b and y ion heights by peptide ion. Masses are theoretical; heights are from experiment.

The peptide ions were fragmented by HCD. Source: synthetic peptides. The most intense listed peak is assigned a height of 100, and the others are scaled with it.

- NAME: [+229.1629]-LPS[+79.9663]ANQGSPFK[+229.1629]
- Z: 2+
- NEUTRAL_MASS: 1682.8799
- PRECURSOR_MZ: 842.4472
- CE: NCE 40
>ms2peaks
peak 343.254 100.0 b1, peak 376.276 53.0 y1, peak 440.307 4.0 b2,
peak 523.344 9.0 y2, peak 620.397 82.0 y3, peak 707.429 15.0 y4,
peak 764.450 20.0 y5, peak 892.509 4.0 y6, peak 1006.552 5.0 y7,
peak 1077.589 2.0 y8

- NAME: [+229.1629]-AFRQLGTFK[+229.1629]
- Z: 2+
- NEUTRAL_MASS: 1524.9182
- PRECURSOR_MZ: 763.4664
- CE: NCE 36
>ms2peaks
peak 301.207 58.0 b1, peak 376.276 100.0 y1, peak 448.276 31.0 b2,
peak 502.298 4.0 b7^2, peak 523.344 41.0 y2, peak 539.832 13.0 y7^2,
peak 575.832 6.0 b8^2, peak 604.377 62.0 b3, peak 613.366 15.0 y8^2,
peak 624.392 22.0 y3, peak 681.413 68.0 y4, peak 732.435 31.0 b4,
peak 794.497 44.0 y5, peak 845.519 12.0 b5, peak 902.541 8.0 b6,
peak 922.556 45.0 y6, peak 1003.589 12.0 b7, peak 1078.657 10.0 y7,
peak 1150.657 25.0 b8, peak 1225.725 8.0 y8

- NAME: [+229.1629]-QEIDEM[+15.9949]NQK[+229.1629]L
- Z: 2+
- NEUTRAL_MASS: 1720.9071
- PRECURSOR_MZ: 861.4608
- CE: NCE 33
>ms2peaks
peak 358.229 55.0 b1, peak 487.271 70.0 b2, peak 489.360 30.0 y2,
peak 600.355 35.0 b3, peak 617.418 18.0 y3, peak 715.382 100.0 b4,
peak 731.461 21.0 y4, peak 795.914 47.0 b9^2, peak 844.425 38.0 b5,
peak 878.497 6.0 y5, peak 991.460 4.0 b6, peak 1007.539 24.0 y6,
peak 1105.503 5.0 b7, peak 1122.566 10.0 y7, peak 1233.562 6.0 b8,
peak 1235.650 12.0 y8, peak 1364.693 10.0 y9

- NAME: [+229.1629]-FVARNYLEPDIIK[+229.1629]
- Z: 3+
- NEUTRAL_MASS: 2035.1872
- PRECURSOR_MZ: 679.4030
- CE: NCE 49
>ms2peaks
peak 352.226 20.0 b4^2, peak 376.276 100.0 y1, peak 377.239 54.0 b1,
peak 409.248 16.0 b5^2, peak 476.307 55.0 b2, peak 489.360 39.0 y2,
peak 490.779 8.0 b6^2, peak 547.344 39.0 b3, peak 602.444 24.0 y3,
peak 611.843 11.0 b8^2, peak 717.471 9.0 y4, peak 717.883 19.0 b10^2,
peak 814.524 14.0 y5, peak 817.488 3.0 b5, peak 980.552 3.0 b6,
peak 1093.636 3.0 b7, peak 1222.678 4.0 b8, peak 1434.758 4.0 b10

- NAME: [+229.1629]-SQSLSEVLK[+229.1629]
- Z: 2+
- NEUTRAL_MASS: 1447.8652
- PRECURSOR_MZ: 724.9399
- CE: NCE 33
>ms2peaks
peak 317.202 43.0 b1, peak 376.276 100.0 y1, peak 445.261 43.0 b2,
peak 489.360 60.0 y2, peak 532.293 45.0 b3, peak 588.428 39.0 y3,
peak 645.377 42.0 b4, peak 717.471 21.0 y4, peak 732.409 26.0 b5,
peak 804.503 49.0 y5, peak 861.452 57.0 b6, peak 917.587 16.0 y6,
peak 960.520 42.0 b7, peak 1004.619 24.0 y7, peak 1073.604 29.0 b8,
peak 1132.677 10.0 y8

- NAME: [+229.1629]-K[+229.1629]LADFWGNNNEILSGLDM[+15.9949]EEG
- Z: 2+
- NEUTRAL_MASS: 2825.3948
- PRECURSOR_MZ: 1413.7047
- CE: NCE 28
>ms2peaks
peak 334.124 3.0 y3, peak 481.160 17.0 y4, peak 587.428 31.0 b1,
peak 596.187 14.0 y5, peak 700.512 11.0 b2, peak 709.271 7.0 y6,
peak 766.292 35.0 y7, peak 771.549 23.0 b3, peak 809.941 6.0 b10^2,
peak 853.324 80.0 y8, peak 874.462 41.0 b11^2, peak 886.576 95.0 b4,
peak 931.004 60.0 b12^2, peak 966.408 65.0 y9, peak 987.546 66.0 b13^2,
peak 1031.062 39.0 b14^2, peak 1033.645 28.0 b5, peak 1059.573 32.0 b15^2,
peak 1079.493 18.0 y10, peak 1116.115 50.0 b16^2, peak 1173.628 100.0 b17^2,
peak 1219.724 44.0 b6, peak 1247.146 19.0 b18^2, peak 1276.745 13.0 b7,
peak 1311.667 43.0 b19^2, peak 1322.578 4.0 y12, peak 1376.189 42.0 b20^2,
peak 1390.788 15.0 b8, peak 1504.831 7.0 b9, peak 1618.874 5.0 b10,
peak 1747.917 6.0 b11, peak 1861.001 13.0 b12, peak 1974.085 9.0 b13

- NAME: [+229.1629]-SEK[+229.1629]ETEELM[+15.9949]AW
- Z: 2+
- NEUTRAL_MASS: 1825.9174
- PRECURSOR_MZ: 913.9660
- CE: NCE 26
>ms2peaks
peak 205.097 3.0 y1, peak 276.134 3.0 y2, peak 317.202 1.0 b1,
peak 423.170 5.0 y3, peak 446.245 2.0 b2, peak 517.300 2.0 b5^2,
peak 536.254 1.0 y4, peak 581.821 9.0 b6^2, peak 646.343 31.0 b7^2,
peak 702.885 54.0 b8^2, peak 776.402 100.0 b9^2, peak 803.503 1.0 b3,
peak 811.921 87.0 b10^2, peak 932.545 4.0 b4, peak 1033.593 2.0 b5,
peak 1162.636 5.0 b6, peak 1291.678 10.0 b7, peak 1381.687 1.0 y9,
peak 1404.762 10.0 b8, peak 1551.798 2.0 b9

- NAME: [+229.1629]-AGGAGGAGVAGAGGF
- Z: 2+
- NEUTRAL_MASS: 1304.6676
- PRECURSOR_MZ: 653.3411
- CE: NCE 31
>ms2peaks
peak 166.086 35.0 y1, peak 223.108 16.0 y2, peak 280.129 21.0 y3,
peak 301.207 2.0 b1, peak 351.166 7.0 y4, peak 408.188 13.0 y5,
peak 479.225 14.0 y6, peak 486.287 5.0 b4, peak 543.309 4.0 b5,
peak 600.330 12.0 b6, peak 671.367 22.0 b7, peak 728.389 100.0 b8,
peak 827.457 58.0 b9, peak 898.494 41.0 b10, peak 955.516 17.0 b11,
peak 1026.553 13.0 b12, peak 1083.574 3.0 b13, peak 1140.596 2.0 b14